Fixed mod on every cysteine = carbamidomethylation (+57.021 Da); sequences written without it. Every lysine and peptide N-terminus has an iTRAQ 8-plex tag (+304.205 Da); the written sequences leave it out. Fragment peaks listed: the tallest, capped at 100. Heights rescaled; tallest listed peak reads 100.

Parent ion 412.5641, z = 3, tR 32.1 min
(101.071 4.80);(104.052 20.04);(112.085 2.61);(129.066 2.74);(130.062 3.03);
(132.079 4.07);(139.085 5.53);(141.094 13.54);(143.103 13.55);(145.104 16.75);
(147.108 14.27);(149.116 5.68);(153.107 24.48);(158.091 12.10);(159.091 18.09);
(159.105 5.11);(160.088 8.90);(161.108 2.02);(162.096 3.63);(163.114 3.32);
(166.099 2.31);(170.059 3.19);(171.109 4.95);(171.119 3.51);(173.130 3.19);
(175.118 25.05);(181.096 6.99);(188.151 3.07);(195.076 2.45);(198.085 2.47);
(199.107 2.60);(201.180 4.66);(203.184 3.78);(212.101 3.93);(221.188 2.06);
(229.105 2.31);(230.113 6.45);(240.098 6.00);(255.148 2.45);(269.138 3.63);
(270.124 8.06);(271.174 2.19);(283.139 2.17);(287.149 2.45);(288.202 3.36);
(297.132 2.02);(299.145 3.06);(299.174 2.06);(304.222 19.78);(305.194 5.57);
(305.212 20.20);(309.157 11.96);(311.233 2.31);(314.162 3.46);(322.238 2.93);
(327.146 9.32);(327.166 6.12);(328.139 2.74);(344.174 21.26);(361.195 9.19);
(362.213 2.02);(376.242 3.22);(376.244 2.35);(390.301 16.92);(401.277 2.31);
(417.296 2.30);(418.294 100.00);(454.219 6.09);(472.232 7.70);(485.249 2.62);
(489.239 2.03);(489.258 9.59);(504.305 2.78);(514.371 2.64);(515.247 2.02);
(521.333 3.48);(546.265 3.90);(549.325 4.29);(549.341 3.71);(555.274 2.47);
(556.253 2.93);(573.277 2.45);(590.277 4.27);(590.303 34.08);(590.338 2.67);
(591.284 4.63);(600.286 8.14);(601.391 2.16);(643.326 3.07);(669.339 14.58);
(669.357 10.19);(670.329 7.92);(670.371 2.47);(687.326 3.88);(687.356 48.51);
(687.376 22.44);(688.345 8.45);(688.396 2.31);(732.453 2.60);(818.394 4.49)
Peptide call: LMPTQWR
Chance of being right: 0.99
Elemental formula: C49[13C]7H90N15[15N]O13S
Calculated monoisotopic mass: 1234.6799 Da
Intensity explained: 53%
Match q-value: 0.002
Precursor neutral mass: 1234.670 Da
Interpreted peaks: 418.294 b1+; 687.356 y5+; 590.303 y4+; 175.118 y1+; 344.174 y2-NH3+; 305.212 intact tag; 104.052 imm(M); 159.091 imm(W); 390.301 a1+; 669.339 y5-H2O+; 158.091 y1-NH3+; 309.157 internal PTQ-H2O; 489.258 y3+; 361.195 y2+; 670.329 y5-NH3+; 472.232 y3-NH3+; 181.096 internal PT-H2O; 230.113 internal TQ; 327.166 internal PTQ; 101.071 imm(Q); 818.394 y6+; 212.101 internal TQ-H2O; 549.341 b2+; 521.333 a2+; 199.107 internal PT; 573.277 y4-NH3+

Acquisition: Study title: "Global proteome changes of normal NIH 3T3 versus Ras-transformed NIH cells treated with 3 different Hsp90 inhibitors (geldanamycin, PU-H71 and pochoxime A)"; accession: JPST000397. Species: Mus musculus. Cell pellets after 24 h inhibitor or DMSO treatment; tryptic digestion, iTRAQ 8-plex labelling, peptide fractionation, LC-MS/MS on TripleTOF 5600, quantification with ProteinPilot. Experimental condition: material: cultured fibroblast cells; time: 24 h treatment; medium: DMEM with 10% fetal bovine serum; mixed in run: normal NIH-3T3 and Ras-transformed NIH-3T3 cells treated with vehicle (DMSO), geldanamycin, PU-H71 or pochoxime A. Proteins were subjected to digestion with trypsin. Instrument of acquisition: TripleTOF 5600.